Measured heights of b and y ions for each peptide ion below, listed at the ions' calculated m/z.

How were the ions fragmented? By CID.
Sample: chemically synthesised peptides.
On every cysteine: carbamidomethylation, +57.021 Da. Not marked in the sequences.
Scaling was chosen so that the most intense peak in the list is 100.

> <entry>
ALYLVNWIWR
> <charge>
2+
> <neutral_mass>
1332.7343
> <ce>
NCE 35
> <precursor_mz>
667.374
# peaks
348.192/30 b3
361.198/91 y2
387.706/1 y5^2+
437.240/1 y6^2+
461.276/34 b4
474.282/37 y3
560.344/51 b5
575.314/94 y8^2+
631.856/2 y9^2+
660.362/32 y4
674.387/2 b6
774.405/100 y5
860.466/21 b7
873.473/76 y6
973.551/56 b8
986.557/34 y7
1149.620/18 y8
1159.630/19 b9
//

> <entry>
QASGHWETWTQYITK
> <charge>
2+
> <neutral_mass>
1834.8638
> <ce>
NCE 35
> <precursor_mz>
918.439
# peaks
361.245/7 y3
449.196/1 b8^2+
470.250/1 y7^2+
481.215/4 b5
524.308/13 y4
542.236/1 b9^2+
585.295/2 y9^2+
652.366/7 y5
656.789/2 b11^2+
667.295/6 b6
678.335/1 y10^2+
738.321/4 b12^2+
746.865/17 y11^2+
753.414/23 y6
775.375/9 y12^2+
794.863/3 b13^2+
796.337/7 b7
818.891/33 y13^2+
845.386/7 b14^2+
854.410/100 y14^2+
897.385/4 b8
939.493/16 y7
1040.541/38 y8
1083.464/7 b9
1169.584/41 y9
1184.512/3 b10
1312.571/5 b11
1355.663/47 y10
1475.634/4 b12
1492.722/3 y11
1549.743/2 y12
1588.718/6 b13
1636.775/3 y13
1689.766/2 b14
//

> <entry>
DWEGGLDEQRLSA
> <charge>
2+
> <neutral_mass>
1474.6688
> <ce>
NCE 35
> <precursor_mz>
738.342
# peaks
290.171/3 y3
302.114/16 b2
352.190/1 y6^2+
409.704/1 y7^2+
431.156/12 b3
446.272/20 y4
466.246/1 y8^2+
488.178/5 b4
523.267/1 y10^2+
545.199/5 b5
574.331/17 y5
587.789/20 y11^2+
593.760/34 b10^2+
650.302/43 b11^2+
658.283/24 b6
680.828/7 y12^2+
693.818/100 b12^2+
703.373/15 y6
773.310/9 b7
818.400/37 y7
902.353/12 b8
931.484/9 y8
988.506/13 y9
1030.411/12 b9
1045.527/50 y10
1174.570/20 y11
1186.512/20 b10
1299.596/21 b11
1360.649/1 y12
1386.628/1 b12
//

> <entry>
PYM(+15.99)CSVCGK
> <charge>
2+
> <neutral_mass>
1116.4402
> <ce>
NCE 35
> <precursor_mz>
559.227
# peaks
204.134/10 y2
232.120/1 y4^2+
261.123/27 b2
364.165/32 y3
408.159/25 b3
429.169/11 y7^2+
463.233/9 y4
510.701/28 y8^2+
550.265/89 y5
568.189/5 b4
655.221/4 b5
710.296/58 y6
754.290/6 b6
857.331/100 y7
914.320/11 b7
971.342/2 b8
1020.395/24 y8
//

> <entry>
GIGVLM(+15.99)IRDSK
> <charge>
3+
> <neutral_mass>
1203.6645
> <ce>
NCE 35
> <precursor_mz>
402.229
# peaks
147.113/1 y1
171.113/11 b2
175.090/1 y3^2+
228.134/1 b3
234.145/4 y2
253.140/1 y4^2+
309.682/1 y5^2+
327.203/4 b4
349.172/1 y3
383.200/2 y6^2+
428.757/1 b8^2+
439.742/13 y7^2+
440.287/8 b5
486.271/4 b9^2+
489.276/3 y8^2+
505.273/1 y4
517.787/100 y9^2+
529.787/1 b10^2+
574.329/1 y10^2+
587.322/1 b6
618.357/1 y5
700.406/1 b7
856.507/1 b8
878.476/1 y7
//

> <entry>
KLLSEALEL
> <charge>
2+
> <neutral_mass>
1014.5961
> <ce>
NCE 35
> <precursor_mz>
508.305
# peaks
242.186/2 b2
261.145/13 y2
286.176/1 b5^2+
321.695/1 b6^2+
355.270/15 b3
374.229/5 y3
378.237/7 b7^2+
442.758/59 b8^2+
445.266/7 y4
571.345/13 b5
574.308/3 y5
642.382/15 b6
661.340/12 y6
755.466/61 b7
774.424/3 y7
884.509/100 b8
//